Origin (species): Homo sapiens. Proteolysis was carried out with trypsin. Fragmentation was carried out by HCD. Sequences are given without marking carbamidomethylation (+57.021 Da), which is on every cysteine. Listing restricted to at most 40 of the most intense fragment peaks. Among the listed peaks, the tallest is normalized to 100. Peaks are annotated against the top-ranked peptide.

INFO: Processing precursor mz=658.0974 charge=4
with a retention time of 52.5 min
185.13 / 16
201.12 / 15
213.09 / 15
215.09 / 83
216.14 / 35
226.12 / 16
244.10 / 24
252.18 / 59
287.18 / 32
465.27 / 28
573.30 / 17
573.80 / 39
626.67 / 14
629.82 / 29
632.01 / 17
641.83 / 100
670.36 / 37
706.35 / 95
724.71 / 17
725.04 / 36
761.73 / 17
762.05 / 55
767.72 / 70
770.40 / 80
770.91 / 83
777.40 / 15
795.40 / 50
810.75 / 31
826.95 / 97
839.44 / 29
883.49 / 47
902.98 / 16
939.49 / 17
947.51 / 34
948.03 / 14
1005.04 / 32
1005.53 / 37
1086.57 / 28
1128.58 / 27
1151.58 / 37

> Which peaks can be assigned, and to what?
287.18 y4²⁺
465.27 y7²⁺ +LQD
573.30 y9²⁺ +SE
641.83 y10²⁺ +H
706.35 y11²⁺ +E
770.40 y12²⁺ +K
826.95 y13²⁺ +L
883.49 y14²⁺ +L
947.51 y15²⁺ +Q
632.01 y15³⁺
1005.04 y16²⁺ +D
670.36 y16³⁺
1086.57 y17²⁺ +Y
724.71 y17³⁺
767.72 y18³⁺ +E
839.44 y20³⁺ +SK
201.12 b2 +LS
1128.58 y9-NH3
777.40 b13-H2O²⁺
216.14 internal SK
244.10 internal DQ
725.04 y17³⁺ M+1
770.91 y12²⁺ M+1

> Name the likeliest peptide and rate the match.
LSKEYDQLLKEHSELQDRLER
Chance of being right: 0.99

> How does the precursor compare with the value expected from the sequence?
m/z (calc) = 658.0950; error = +3.7 ppm.

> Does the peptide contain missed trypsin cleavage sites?
Number missed: 3, directly after K3, K10 and R18.

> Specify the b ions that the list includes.
b2.